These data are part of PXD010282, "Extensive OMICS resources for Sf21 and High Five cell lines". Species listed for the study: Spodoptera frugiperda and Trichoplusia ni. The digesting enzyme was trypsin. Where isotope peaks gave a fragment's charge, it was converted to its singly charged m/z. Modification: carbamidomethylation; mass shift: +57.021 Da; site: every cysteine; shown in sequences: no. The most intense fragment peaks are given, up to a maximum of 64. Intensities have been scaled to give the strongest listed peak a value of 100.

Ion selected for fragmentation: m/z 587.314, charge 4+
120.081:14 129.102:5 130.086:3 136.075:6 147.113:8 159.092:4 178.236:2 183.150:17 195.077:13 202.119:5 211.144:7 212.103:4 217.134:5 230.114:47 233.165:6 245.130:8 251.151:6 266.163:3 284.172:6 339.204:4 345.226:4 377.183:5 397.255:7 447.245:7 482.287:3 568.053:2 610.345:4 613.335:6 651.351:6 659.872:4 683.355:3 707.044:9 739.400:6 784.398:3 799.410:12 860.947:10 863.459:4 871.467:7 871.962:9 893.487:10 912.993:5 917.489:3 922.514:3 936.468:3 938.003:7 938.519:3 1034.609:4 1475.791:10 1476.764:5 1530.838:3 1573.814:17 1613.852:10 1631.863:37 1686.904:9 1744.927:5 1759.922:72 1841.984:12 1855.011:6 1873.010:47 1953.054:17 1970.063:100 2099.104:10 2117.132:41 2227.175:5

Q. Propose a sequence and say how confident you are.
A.
1. TQFPIQTVRPELHWTDLHK (near certain, 99%)

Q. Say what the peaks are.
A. 1970.063 (y16), 1759.922 (y14), 230.114 (b2), 1873.010 (y15), 2117.132 (y17), 1631.863 (y13), 1953.054 (y16-NH3), 183.150 (int(PI-CO)), 120.081 (imm(F)), 799.410 (y6), 2099.104 (y17-H2O), 1613.852 (y13-H2O), 871.962 (y14-NH3²⁺), 245.130 (int(FP)), 147.113 (y1), 397.255 (y3), 871.467 (y14-H2O²⁺), 211.144 (int(PI)), 1855.011 (y15-H2O), 613.335 (y5), 284.172 (y2), 251.151 (int(LH)), 377.183 (b3), 129.102 (y1-H2O), 2227.175 (y18-H2O), 217.134 (int(FP-CO)), 202.119 (a2), 339.204 (int(PIQ)), 159.092 (imm(W)), 212.103 (b2-H2O), 130.086 (y1-NH3), 266.163 (y2-H2O), 936.468 (y7)

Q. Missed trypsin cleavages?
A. No, none.

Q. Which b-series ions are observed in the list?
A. b2 and b3.

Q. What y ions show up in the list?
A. y1, y2, y3, y5, y6, y7, y13, y14, y15, y16 and y17.